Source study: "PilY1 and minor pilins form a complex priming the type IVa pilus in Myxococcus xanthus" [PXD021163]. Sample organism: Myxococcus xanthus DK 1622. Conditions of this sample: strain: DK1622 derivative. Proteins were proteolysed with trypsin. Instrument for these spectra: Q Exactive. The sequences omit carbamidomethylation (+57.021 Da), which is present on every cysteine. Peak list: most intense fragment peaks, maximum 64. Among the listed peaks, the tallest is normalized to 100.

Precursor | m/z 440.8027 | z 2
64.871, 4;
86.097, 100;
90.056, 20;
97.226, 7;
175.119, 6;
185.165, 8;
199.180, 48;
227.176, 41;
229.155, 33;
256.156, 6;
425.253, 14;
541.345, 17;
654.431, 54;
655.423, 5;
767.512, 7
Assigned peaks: y1+ at 175.119; y5+ at 541.345; y6+ at 654.431; y7+ at 767.512; b2+ at 227.176; y4-NH3+ at 425.253; a2+ at 199.180; immonium L/I at 86.097
Proposed peptides:
#1 LLLVPGLR (firm)
Molecular formula: C42H77N11O9
Calculated mass: 879.5906 Da
Explained intensity: 78%
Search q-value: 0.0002
Protein's organism: Myxococcus xanthus